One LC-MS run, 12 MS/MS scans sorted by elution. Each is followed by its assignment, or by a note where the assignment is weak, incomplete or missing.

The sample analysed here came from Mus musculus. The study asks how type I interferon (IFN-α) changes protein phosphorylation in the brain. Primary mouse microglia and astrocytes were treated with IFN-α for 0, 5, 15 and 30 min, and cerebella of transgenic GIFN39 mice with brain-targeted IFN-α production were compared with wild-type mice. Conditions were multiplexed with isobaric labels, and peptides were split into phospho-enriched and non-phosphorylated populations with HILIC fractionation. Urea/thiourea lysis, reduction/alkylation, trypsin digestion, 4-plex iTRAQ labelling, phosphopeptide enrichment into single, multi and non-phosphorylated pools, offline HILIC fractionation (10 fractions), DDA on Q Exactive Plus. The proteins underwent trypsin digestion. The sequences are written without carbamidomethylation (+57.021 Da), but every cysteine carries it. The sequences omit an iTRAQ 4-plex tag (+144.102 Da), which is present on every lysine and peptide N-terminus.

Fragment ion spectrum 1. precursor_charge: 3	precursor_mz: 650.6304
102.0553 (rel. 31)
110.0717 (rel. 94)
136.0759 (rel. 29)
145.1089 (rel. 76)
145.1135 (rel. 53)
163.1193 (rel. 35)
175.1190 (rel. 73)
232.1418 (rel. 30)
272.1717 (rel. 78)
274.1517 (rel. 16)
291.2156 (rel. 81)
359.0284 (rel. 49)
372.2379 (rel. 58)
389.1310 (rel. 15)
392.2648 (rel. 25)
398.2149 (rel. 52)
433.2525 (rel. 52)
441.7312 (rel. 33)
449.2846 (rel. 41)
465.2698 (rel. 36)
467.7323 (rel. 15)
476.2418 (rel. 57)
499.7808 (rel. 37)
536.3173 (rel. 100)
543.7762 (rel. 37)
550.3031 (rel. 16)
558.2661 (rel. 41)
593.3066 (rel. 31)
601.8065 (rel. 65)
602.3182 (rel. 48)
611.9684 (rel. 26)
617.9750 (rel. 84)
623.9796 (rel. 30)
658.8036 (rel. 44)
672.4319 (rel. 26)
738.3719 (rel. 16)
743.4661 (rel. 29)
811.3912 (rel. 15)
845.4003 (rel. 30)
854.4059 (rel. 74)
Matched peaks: 291.2156: y1, 392.2648: y2, 449.2846: y3, 536.3173: y4, 738.3719: y6, 232.1418: b1, 441.7312: b6(2+), 476.2418: b7-H3PO4(2+), 658.8036: b10-H3PO4(2+), 617.9750: parent-H3PO4(3+), 102.0553: Imm-E, 110.0717: Imm-H, 136.0759: Imm-Y, 145.1089: tag ion
Leading candidate: SVHREES(+79.97)YSDSGTK
Match probability: 98%
Lower-ranked matches: -
From protein: Calmodulin-regulated spectrin-associated protein 1 (Camsap1, A2AHC3)
Residues: 1353-1366

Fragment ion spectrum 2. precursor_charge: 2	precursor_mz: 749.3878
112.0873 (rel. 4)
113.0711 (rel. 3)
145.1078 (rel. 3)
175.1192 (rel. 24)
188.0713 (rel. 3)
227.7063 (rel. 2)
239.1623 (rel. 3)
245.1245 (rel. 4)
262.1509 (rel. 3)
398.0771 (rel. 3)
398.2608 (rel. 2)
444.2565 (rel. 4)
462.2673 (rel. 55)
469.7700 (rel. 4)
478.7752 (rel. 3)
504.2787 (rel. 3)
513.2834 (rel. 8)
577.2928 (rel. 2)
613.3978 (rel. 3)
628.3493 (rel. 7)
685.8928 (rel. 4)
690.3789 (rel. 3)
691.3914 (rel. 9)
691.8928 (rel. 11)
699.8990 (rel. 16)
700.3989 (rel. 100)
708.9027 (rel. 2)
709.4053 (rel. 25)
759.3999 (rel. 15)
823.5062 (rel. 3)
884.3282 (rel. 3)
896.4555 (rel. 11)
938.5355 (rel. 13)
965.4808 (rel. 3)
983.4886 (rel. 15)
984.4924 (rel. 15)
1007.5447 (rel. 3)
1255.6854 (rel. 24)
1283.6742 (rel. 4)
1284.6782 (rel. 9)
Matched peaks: 175.1192: y1, 262.1509: y2, 462.2673: y4, 577.2928: y5, 690.3789: y6, 245.1245: y2-NH3, 444.2565: y4-H2O, 759.3999: y7-H3PO4, 896.4555: y8-H3PO4, 983.4886: y9-H3PO4, 823.5062: b5-H3PO4, 938.5355: b6-H3PO4, 469.7700: b6-H3PO4(2+), 513.2834: b7-H3PO4(2+), 613.3978: a3, 700.3989: parent-H3PO4(2+), 112.0873: Imm-R-NH3, 145.1078: tag ion, 984.4924: y9-H3PO4+i
Leading candidate: KSHS(+79.97)LDSLSR
Match probability: 98%
Lower-ranked matches: -
From protein: Coiled-coil domain-containing protein 177 (Ccdc177, Q3UHB8)
Residues: 228-237

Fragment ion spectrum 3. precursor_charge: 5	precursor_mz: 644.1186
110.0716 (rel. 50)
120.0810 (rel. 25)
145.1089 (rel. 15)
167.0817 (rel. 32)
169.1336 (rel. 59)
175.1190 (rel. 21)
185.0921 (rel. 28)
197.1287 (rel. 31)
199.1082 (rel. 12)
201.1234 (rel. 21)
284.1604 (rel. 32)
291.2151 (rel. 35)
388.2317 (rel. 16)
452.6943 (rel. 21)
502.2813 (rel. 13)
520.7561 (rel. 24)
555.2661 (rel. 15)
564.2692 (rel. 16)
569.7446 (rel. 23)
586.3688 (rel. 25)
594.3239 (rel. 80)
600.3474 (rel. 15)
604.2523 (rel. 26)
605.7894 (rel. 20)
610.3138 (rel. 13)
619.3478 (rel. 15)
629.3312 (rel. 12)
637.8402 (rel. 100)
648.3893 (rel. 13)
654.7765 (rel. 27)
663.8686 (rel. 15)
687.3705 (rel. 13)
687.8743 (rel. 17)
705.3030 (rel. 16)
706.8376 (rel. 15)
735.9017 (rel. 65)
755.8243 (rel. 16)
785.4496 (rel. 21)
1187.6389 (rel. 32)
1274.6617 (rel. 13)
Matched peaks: 175.1190: y1, 648.3893: y4, 785.4496: y5, 502.2813: y7(2+), 1187.6389: y9, 594.3239: y9(2+), 1274.6617: y10, 637.8402: y10(2+), 687.3705: y11(2+), 735.9017: y12(2+), 629.3312: y10-NH3(2+), 452.6943: b6-H2O(2+), 569.7446: b8-H2O(2+), 167.0817: int. SP-H2O, 169.1336: int. PV-CO, 185.0921: int. SP, 197.1287: int. PV, 199.1082: int. TP, 201.1234: int. TV, 284.1604: int. PVS, 110.0716: Imm-H, 120.0810: Imm-F, 145.1089: tag ion, 687.8743: y11(2+)+i
Leading candidate: RHS(+79.97)SETFSSTTTVTPVSPSFAHNSKR
Match probability: 20%
Lower-ranked matches: RHSS(+79.97)ETFSSTTTVTPVSPSFAHNSKR (prob. 15%); RHSSETFSSTTTVT(+79.97)PVSPSFAHNSKR (prob. 15%); RHSSETFS(+79.97)STTTVTPVSPSFAHNSKR (prob. 10%)

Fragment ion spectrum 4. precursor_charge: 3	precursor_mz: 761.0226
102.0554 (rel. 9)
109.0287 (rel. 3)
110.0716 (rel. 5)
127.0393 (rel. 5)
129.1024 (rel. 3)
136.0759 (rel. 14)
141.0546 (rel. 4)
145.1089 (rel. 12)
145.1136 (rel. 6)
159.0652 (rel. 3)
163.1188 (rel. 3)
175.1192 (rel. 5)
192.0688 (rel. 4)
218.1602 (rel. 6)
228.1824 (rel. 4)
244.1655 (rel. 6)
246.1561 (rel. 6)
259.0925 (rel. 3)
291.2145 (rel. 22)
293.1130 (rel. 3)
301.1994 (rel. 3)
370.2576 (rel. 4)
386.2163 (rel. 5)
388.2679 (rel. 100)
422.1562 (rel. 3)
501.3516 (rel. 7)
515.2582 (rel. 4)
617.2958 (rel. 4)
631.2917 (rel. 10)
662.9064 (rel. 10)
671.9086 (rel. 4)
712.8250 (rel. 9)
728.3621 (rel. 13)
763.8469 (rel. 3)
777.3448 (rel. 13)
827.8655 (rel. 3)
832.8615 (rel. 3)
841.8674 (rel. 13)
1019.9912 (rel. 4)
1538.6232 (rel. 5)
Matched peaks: 291.2145: y1, 388.2679: y2, 501.3516: y3, 246.1561: b1, 370.2576: y2-H2O, 386.2163: b3-H3PO4, 515.2582: b4-H3PO4, 631.2917: b11-H3PO4(2+), 712.8250: b12-H3PO4(2+), 777.3448: b13-H3PO4(2+), 841.8674: b14-H3PO4(2+), 218.1602: a1, 728.3621: parent-H3PO4(3+), 259.0925: int. EE, 293.1130: int. EY, 422.1562: int. EYE, 102.0554: Imm-E, 136.0759: Imm-Y, 145.1089: tag ion
Leading candidate: TAS(+79.97)ETRSEGSEYEEIPK
Match probability: 75%
Lower-ranked matches: TASETRSEGS(+79.97)EYEEIPK (prob. 10%); TASETRS(+79.97)EGSEYEEIPK (prob. 5%)
From protein: Protein PRRC2A (Prrc2a, Q7TSC1)
Residues: 1081-1097

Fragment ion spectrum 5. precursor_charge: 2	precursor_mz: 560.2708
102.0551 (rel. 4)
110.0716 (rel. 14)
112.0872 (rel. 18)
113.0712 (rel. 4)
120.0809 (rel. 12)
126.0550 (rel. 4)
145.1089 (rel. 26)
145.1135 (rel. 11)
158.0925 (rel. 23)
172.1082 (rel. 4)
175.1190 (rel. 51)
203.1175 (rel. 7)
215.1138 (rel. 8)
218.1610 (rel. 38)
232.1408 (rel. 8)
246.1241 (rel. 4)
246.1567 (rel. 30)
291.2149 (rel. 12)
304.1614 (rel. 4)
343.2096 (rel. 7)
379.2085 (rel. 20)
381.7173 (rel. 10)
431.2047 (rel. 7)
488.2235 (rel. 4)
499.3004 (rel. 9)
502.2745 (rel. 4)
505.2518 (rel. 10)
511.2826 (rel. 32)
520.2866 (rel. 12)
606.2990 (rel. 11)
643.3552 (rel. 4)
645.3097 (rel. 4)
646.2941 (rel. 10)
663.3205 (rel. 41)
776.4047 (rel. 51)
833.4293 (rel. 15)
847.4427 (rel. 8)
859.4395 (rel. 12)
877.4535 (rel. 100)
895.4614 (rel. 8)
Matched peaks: 175.1190: y1, 232.1408: y2, 379.2085: y3, 246.1567: b1, 158.0925: y1-NH3, 215.1138: y2-NH3, 505.2518: y5-H3PO4, 606.2990: y6-H3PO4, 663.3205: y7-H3PO4, 776.4047: y8-H3PO4, 499.3004: b4-H2O, 643.3552: b6-H3PO4, 847.4427: b8-H3PO4, 218.1610: a1, 511.2826: parent-H3PO4(2+), 112.0872: Imm-R-NH3, 120.0809: Imm-F, 145.1089: tag ion
Leading candidate: TLGTGS(+79.97)FGR
Match probability: 85%
Lower-ranked matches: TLGT(+79.97)GSFGR (prob. 10%)

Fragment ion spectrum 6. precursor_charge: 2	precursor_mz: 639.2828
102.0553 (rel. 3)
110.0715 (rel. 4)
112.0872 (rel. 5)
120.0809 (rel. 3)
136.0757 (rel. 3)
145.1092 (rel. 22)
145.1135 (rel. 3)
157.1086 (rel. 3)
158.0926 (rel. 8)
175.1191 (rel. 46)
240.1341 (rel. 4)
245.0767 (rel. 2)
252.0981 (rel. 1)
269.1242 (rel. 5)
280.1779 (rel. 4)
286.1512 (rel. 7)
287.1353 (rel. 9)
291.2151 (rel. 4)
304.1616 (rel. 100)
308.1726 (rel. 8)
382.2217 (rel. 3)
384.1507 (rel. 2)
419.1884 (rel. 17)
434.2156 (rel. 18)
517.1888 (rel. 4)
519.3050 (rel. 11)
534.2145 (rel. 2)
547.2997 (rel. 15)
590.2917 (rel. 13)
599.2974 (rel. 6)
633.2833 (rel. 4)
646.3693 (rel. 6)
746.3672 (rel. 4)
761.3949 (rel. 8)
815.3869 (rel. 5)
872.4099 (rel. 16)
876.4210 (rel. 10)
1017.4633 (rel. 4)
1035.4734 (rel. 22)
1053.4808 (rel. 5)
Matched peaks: 175.1191: y1, 304.1616: y2, 419.1884: y3, 534.2145: y4, 633.2833: y5, 746.3672: y6, 308.1726: b1, 157.1086: y1-H2O, 158.0926: y1-NH3, 286.1512: y2-H2O, 287.1353: y2-NH3, 517.1888: y4-NH3, 815.3869: y7-H3PO4, 872.4099: y8-H3PO4, 434.2156: b3-H3PO4, 547.2997: b4-H3PO4, 646.3693: b5-H3PO4, 761.3949: b6-H3PO4, 876.4210: b7-H3PO4, 280.1779: a1, 590.2917: parent-H3PO4(2+), 245.0767: int. DE, 102.0553: Imm-E, 112.0872: Imm-R-NH3, 136.0757: Imm-Y, 145.1092: tag ion
Leading candidate: YGS(+79.97)IVDDER
Match probability: 99%
Lower-ranked matches: -
From protein: Ras GTPase-activating-like protein IQGAP2 (Iqgap2, Q3UQ44)
Residues: 14-22

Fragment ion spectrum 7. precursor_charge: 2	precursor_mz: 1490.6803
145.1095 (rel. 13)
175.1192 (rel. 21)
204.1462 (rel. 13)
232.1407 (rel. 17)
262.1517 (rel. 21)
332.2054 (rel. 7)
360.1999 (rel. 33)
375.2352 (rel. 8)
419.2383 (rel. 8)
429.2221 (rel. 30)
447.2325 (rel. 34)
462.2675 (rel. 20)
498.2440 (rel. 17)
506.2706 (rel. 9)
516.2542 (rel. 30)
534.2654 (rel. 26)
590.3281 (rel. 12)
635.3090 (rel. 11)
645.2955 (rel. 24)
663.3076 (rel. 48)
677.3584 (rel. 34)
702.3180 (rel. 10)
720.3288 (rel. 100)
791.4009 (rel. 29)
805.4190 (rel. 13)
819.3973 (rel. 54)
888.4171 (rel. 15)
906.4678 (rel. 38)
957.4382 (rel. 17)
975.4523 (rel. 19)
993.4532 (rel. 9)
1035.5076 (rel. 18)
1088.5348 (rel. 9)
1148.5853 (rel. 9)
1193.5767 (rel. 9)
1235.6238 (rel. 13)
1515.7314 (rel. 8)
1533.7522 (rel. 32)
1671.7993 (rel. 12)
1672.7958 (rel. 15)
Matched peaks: 175.1192: y1, 262.1517: y2, 375.2352: y3, 462.2675: y4, 590.3281: y5, 677.3584: y6, 805.4190: y7, 906.4678: y8, 1035.5076: y9, 1148.5853: y10, 1235.6238: y11, 1533.7522: y14, 232.1407: b1, 360.1999: b2, 447.2325: b3, 534.2654: b4, 663.3076: b5, 720.3288: b6, 819.3973: b7, 993.4532: b9, 1193.5767: b11, 1515.7314: y14-H2O, 429.2221: b3-H2O, 516.2542: b4-H2O, 645.2955: b5-H2O, 702.3180: b6-H2O, 888.4171: b8-H2O, 975.4523: b9-H2O, 1088.5348: b10-H2O, 204.1462: a1, 332.2054: a2, 419.2383: a3, 506.2706: a4, 635.3090: a5, 791.4009: a7, 145.1095: tag ion
Leading candidate: SQSSEGVSSLSSS(+79.97)PSNSLETQSQSLSR
Match probability: 90%
Lower-ranked matches: SQSSEGVSSLSS(+79.97)SPSNSLETQSQSLSR (prob. 10%)

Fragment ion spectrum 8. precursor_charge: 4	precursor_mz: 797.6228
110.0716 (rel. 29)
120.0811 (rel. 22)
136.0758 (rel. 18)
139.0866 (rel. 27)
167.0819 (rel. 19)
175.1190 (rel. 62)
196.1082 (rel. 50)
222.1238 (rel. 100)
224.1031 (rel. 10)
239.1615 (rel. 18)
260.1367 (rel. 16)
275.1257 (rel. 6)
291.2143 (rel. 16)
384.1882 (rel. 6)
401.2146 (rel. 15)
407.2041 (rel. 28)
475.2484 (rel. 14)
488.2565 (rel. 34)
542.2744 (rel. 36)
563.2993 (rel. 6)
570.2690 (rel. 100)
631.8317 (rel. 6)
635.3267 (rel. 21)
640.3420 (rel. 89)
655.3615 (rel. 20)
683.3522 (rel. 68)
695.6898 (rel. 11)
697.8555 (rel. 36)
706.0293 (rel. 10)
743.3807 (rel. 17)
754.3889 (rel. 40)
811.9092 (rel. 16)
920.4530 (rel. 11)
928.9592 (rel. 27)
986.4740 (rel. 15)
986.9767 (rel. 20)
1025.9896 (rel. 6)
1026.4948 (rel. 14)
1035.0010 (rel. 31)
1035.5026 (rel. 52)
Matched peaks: 175.1190: y1, 401.2146: y3, 635.3267: y5, 640.3420: y10(2+), 697.8555: y11(2+), 811.9092: y13(2+), 928.9592: y15(2+), 986.4740: y16(2+), 1035.0010: y17(2+), 260.1367: b1, 407.2041: b2, 570.2690: b3, 683.3522: b4, 754.3889: b5, 384.1882: y3-NH3, 563.2993: y9-NH3(2+), 631.8317: y10-NH3(2+), 920.4530: y15-NH3(2+), 1025.9896: y17-H2O(2+), 1026.4948: y17-NH3(2+), 542.2744: a3, 655.3615: a4, 275.1257: int. HH, 110.0716: Imm-H, 120.0811: Imm-F, 136.0758: Imm-Y, 986.9767: y16(2+)+i, 1035.5026: y17(2+)+i
Leading candidate: DFYLATS(+79.97)PPDSFLDDHHLTRPHPER
Match probability: 95%
Lower-ranked matches: DFYLAT(+79.97)SPPDSFLDDHHLTRPHPER (prob. 5%)
From protein: 5'-AMP-activated protein kinase catalytic subunit alpha-1 (Prkaa1, Q5EG47)
Residues: 350-374

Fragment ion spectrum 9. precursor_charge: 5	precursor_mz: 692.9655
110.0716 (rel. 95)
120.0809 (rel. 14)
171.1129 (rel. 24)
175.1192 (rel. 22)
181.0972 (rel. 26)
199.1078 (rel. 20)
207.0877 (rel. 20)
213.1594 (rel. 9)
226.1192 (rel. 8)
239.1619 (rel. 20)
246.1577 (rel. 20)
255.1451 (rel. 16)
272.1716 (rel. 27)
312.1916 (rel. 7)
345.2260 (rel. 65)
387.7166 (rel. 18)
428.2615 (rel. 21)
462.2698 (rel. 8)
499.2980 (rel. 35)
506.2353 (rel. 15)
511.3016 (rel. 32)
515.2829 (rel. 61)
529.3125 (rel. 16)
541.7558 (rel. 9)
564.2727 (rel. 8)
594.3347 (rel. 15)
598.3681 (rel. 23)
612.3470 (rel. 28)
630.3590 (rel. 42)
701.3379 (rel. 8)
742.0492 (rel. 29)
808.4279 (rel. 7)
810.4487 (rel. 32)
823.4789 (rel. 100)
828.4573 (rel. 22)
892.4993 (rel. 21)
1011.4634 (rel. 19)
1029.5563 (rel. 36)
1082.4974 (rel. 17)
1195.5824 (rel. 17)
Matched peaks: 175.1192: y1, 272.1716: y2, 428.2615: y4, 499.2980: y5, 598.3681: y6, 823.4789: y8, 564.2727: y10(2+), 246.1577: b1, 345.2260: b2, 529.3125: b4, 630.3590: b5, 828.4573: b7, 255.1451: y2-NH3, 892.4993: y9-H3PO4, 1029.5563: y10-H3PO4, 515.2829: y10-H3PO4(2+), 511.3016: b4-H2O, 612.3470: b5-H2O, 810.4487: b7-H2O, 171.1129: int. VA, 181.0972: int. TP-H2O, 199.1078: int. TP, 213.1594: int. LV, 226.1192: int. PQ, 312.1916: int. PTL, 110.0716: Imm-H, 120.0809: Imm-F
Leading candidate: TVPSTPTLVVPHRTDGFAEAIHS(+79.97)PQVAGVPR
Match probability: 90%
Lower-ranked matches: -
From protein: Nucleoprotein TPR (Tpr, F6ZDS4)
Residues: 2201-2231

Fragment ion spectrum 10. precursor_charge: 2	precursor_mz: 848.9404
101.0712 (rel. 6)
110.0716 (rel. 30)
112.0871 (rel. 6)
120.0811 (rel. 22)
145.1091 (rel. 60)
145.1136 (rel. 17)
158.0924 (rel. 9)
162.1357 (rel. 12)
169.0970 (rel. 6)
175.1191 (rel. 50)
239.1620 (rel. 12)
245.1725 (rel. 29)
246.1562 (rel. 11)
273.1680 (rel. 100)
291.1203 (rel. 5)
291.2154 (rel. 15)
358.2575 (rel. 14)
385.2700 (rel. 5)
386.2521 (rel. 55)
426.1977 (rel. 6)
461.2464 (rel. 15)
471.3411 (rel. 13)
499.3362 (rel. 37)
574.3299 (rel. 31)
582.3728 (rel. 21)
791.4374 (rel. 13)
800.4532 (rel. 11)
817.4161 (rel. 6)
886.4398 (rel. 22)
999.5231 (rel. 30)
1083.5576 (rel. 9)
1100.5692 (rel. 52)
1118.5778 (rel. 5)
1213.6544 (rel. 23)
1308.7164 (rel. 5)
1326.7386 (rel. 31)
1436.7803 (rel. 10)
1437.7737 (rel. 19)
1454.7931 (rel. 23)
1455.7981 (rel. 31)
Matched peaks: 175.1191: y1, 246.1562: y2, 461.2464: y4, 574.3299: y5, 817.4161: y7, 273.1680: b1, 386.2521: b2, 499.3362: b3, 158.0924: y1-NH3, 886.4398: y8-H3PO4, 999.5231: y9-H3PO4, 1100.5692: y10-H3PO4, 1213.6544: y11-H3PO4, 1326.7386: y12-H3PO4, 582.3728: b4-H2O, 245.1725: a1, 358.2575: a2, 471.3411: a3, 101.0712: Imm-Q, 112.0871: Imm-R-NH3, 145.1091: tag ion
Leading candidate: QLLTLS(+79.97)NELSQAR
Match probability: 98%
Lower-ranked matches: -
From protein: Ezrin (Ezr, P26040)
Residues: 530-542

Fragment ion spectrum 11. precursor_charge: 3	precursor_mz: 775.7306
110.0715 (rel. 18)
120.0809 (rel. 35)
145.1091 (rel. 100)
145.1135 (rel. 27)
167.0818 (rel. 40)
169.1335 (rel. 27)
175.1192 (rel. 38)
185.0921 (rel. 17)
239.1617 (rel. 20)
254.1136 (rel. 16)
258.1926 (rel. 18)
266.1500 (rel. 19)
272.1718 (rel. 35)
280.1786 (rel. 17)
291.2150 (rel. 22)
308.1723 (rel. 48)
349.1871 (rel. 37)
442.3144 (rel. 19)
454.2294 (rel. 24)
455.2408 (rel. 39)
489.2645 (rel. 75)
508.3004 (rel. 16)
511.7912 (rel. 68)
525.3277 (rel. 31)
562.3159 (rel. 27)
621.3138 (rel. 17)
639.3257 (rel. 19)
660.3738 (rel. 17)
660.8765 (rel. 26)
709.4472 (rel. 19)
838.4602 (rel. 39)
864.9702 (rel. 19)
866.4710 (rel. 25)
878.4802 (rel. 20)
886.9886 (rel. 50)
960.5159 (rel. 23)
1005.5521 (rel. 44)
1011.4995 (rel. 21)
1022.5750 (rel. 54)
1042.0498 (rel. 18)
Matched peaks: 175.1192: y1, 272.1718: y2, 525.3277: y4, 709.4472: y6, 1022.5750: y9, 511.7912: y9(2+), 562.3159: y10(2+), 660.3738: y12(2+), 308.1723: b1, 455.2408: b2, 639.3257: b4, 508.3004: y4-NH3, 1005.5521: y9-NH3, 838.4602: y16-H3PO4(2+), 886.9886: y17-H3PO4(2+), 960.5159: y18-H3PO4(2+), 621.3138: b4-H2O, 280.1786: a1, 167.0818: int. PS-H2O, 185.0921: int. PS, 120.0809: Imm-F, 145.1091: tag ion, 660.8765: y12(2+)+i
Leading candidate: YFPSS(+79.97)LSPVTPSEALPRPR
Match probability: 50%
Lower-ranked matches: YFPSSLS(+79.97)PVTPSEALPRPR (prob. 45%)
From protein: CXXC-type zinc finger protein 1 (Cxxc1, Q9CWW7)
Residues: 222-240

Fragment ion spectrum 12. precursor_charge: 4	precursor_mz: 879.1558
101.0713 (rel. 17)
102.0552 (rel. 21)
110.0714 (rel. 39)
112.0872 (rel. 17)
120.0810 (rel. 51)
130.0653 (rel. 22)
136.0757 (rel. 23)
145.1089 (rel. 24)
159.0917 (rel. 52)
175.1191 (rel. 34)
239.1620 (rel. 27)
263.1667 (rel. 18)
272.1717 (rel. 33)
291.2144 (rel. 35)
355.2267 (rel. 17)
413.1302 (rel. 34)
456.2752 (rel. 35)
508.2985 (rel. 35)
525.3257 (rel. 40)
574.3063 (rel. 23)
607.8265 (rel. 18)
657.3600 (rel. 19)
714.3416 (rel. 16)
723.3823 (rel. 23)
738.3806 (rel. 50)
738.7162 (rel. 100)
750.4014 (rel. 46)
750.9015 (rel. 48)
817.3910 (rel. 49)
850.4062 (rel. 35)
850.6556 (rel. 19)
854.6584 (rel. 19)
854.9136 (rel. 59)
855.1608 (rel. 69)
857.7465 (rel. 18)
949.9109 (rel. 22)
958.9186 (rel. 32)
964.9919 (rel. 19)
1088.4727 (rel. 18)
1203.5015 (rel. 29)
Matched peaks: 175.1191: y1, 272.1717: y2, 525.3257: y4, 263.1667: y4(2+), 355.2267: y6(2+), 456.2752: y8(2+), 607.8265: y11(2+), 657.3600: y12(2+), 750.4014: y13(2+), 738.3806: y19(3+), 574.3063: b4, 817.3910: b6, 508.2985: y4-NH3, 1088.4727: b9-H3PO4, 1203.5015: b10-H3PO4, 958.9186: b16-H3PO4(2+), 854.6584: parent-H3PO4(4+), 101.0713: Imm-Q, 102.0552: Imm-E, 112.0872: Imm-R-NH3, 159.0917: Imm-W, 145.1089: tag ion, 738.7162: y19(3+)+i, 750.9015: y13(2+)+i, 854.9136: parent-H3PO4(4+)+i, 855.1608: parent-H3PO4(4+)+2i
Leading candidate: ASRDQDSS(+79.97)DDERALEDWVSSETTALPRPR
Match probability: 50%
Lower-ranked matches: ASRDQDS(+79.97)SDDERALEDWVSSETTALPRPR (prob. 35%)
From protein: DDB1- and CUL4-associated factor 8 (Dcaf8, Q8N7N5)
Residues: 117-145